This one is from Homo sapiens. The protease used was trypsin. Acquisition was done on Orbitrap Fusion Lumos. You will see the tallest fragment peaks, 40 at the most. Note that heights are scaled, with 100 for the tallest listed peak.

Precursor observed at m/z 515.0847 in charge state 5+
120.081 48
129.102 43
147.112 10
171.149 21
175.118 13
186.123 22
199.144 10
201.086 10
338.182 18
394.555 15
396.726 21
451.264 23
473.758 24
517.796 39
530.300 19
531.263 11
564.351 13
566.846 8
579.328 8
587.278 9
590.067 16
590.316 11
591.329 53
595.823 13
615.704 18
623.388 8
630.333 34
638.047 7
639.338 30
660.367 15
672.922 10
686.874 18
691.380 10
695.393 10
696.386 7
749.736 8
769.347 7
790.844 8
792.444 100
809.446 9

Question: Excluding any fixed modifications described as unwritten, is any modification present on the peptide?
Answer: No, none to report.

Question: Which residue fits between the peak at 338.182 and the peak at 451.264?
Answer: Taking the difference yields 113.082, in agreement with leucine or isoleucine (L/I), residue mass 113.084.

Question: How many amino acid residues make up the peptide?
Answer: It has 23 residues.

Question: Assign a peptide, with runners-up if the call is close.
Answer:
1. VVQGKEPAHLMSLFGGKPMIIYR: very strong, 99%

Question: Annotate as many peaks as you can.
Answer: imm. F at 120.08; a2 at 171.15; y1 at 175.12; int GK at 186.12; b2 at 199.14; y2 at 338.18; y10+++ at 394.56; y6++ at 396.73; y3 at 451.26; b9++ at 473.76; y9++ at 517.80; b10++ at 530.30; y4 at 564.35; y10++ at 591.33; b11++ at 595.82; b12-H2O++ at 630.33; b12++ at 639.34; b13-H2O++ at 686.87; y12++ at 691.38; y5 at 695.39; y6 at 792.44; b8 at 809.45

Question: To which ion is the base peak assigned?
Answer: The annotation at m/z 792.444 is y6, which stands for the last 6 residues (PMIIYR), charge 1+.

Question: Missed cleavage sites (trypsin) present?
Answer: Missed cleavage count: 1; located after K5.